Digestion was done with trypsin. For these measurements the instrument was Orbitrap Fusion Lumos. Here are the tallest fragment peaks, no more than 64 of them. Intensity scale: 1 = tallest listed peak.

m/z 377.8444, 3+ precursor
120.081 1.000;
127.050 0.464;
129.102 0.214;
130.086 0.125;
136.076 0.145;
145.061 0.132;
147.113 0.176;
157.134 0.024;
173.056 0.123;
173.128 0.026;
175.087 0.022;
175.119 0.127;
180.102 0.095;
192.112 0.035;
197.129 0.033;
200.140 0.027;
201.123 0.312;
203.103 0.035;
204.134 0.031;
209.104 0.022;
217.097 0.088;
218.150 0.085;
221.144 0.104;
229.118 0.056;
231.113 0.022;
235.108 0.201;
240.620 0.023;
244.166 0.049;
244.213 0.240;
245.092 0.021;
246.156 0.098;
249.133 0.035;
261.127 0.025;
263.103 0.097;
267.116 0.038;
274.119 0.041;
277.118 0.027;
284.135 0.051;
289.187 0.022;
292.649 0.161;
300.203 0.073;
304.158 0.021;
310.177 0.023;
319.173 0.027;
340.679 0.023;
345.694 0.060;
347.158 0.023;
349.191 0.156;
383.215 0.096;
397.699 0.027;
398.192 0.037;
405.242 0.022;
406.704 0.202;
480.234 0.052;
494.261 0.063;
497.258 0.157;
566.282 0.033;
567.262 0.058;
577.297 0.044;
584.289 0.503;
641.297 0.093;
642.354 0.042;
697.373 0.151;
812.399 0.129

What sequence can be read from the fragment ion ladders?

The precursor sits at m/z 377.8444 with charge 3+, so the neutral mass is 1130.511 Da.

y ions, from the C-terminus, starting at water plus a proton (19.018):
y1 175.119: +156.101 = R
y2 246.156: +71.037 = A
y3 383.215: +137.059 = H
y4 497.258: +114.043 = N
y5 584.289: +87.031 = S
y6 697.373: +113.084 = L/I
y7 812.399: +115.026 = D
Interval from the last y ion to the full peptide (MH+): 319.12 = a stretch that the mass alone does not identify

These singly charged ions give only part of the sequence: (319.12 Da)DLSNHAR. Read L as L or I.

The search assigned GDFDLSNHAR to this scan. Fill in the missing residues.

GDF accounts for the 319.12 gap (calc. 319.117).
Its calculated mass is 1130.510 Da, and the precursor gives 1130.511.

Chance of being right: 99%
Peak labels: 120.081 [immonium F], 145.061 [a2+], 173.056 [b2+], 173.128 [internal-LS-CO], 175.119 [y1+], 192.112 [y3++], 201.123 [internal-LS], 209.104 [internal-HA], 229.118 [internal-DL], 235.108 [internal-DF-CO], 240.620 [y4-NH3++], 246.156 [y2+], 249.133 [y4++], 263.103 [internal-DF], 284.135 [y5-NH3++], 292.649 [y5++], 340.679 [y6-NH3++], 349.191 [y6++], 383.215 [y3+], 397.699 [y7-H2O++], 398.192 [y7-NH3++], 406.704 [y7++], 480.234 [y8++], 497.258 [y4+], 566.282 [y5-H2O+], 567.262 [y5-NH3+], 584.289 [y5+], 697.373 [y6+], 812.399 [y7+]